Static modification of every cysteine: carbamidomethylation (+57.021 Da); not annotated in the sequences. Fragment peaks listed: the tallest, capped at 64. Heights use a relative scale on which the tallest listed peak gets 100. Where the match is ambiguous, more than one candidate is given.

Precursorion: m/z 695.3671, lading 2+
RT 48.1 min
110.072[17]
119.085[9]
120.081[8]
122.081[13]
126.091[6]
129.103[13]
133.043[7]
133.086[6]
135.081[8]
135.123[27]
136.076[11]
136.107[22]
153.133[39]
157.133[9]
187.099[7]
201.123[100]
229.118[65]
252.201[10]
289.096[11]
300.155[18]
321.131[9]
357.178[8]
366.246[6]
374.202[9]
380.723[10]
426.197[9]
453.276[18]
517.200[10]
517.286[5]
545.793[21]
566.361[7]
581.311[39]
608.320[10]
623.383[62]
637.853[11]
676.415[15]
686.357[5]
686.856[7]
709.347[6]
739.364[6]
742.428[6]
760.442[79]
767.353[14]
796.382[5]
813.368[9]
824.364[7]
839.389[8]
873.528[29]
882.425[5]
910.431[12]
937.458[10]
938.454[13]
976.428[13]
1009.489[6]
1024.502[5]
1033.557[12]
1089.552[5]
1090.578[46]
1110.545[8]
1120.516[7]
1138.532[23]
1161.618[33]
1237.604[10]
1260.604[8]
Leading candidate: DLAGCIHGLSNVK[Label:13C(6)], probability 99%
Modified residues: a heavy SILAC label on K13; Calculated monoisotopic mass: 1388.7178 Da; Precursor mass error: +1.4 ppm; Share of listed intensity explained: 74%; Bond coverage: 12 of 12; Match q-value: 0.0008; Organism: Mus musculus; Residues the ladder does not order: none
Fragment assignments:
110.072[17] [Imm-H]
119.085[9] [n/a]
120.081[8] [n/a]
122.081[13] [n/a]
126.091[6] [n/a]
129.103[13] [n/a]
133.043[7] [Imm-C(cam)]
133.086[6] [n/a]
135.081[8] [n/a]
135.123[27] [y1-H2O]
136.076[11] [n/a]
136.107[22] [y1-NH3]
153.133[39] [y1]
157.133[9] [n/a]
187.099[7] [n/a]
201.123[100] [a2]
229.118[65] [b2]
252.201[10] [y2]
289.096[11] [int. AGC]
300.155[18] [b3]
321.131[9] [n/a]
357.178[8] [b4]
366.246[6] [y3]
374.202[9] [n/a]
380.723[10] [y7^2]
426.197[9] [n/a]
453.276[18] [y4]
517.200[10] [n/a]
517.286[5] [y9^2]
545.793[21] [y10^2]
566.361[7] [y5]
581.311[39] [y11^2]
608.320[10] [n/a]
623.383[62] [y6]
637.853[11] [y12^2]
676.415[15] [n/a]
686.357[5] [precursor-H2O^2]
686.856[7] [precursor-NH3^2]
709.347[6] [n/a]
739.364[6] [n/a]
742.428[6] [y7-H2O]
760.442[79] [y7]
767.353[14] [b7]
796.382[5] [n/a]
813.368[9] [n/a]
824.364[7] [n/a]
839.389[8] [n/a]
873.528[29] [y8]
882.425[5] [n/a]
910.431[12] [n/a]
937.458[10] [b9]
938.454[13] [n/a]
976.428[13] [n/a]
1009.489[6] [n/a]
1024.502[5] [n/a]
1033.557[12] [y9]
1089.552[5] [n/a]
1090.578[46] [y10]
1110.545[8] [n/a]
1120.516[7] [b11-H2O]
1138.532[23] [b11]
1161.618[33] [y11]
1237.604[10] [b12]
1260.604[8] [n/a]

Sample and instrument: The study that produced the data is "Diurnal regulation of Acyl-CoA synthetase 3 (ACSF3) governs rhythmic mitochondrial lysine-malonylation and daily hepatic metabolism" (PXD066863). The sample was sourced from Mus musculus. Sample details: material: liver; genotype: Acsf3 knockdown (sh-Acsf3); time: 21 hour; extract: anti-malonyl-lysine antibody enrichment; spike-in: heavy SILAC liver reference mix. Digestion of the proteins employed trypsin. How were the spectra acquired? On Orbitrap Exploris 480, using HCD.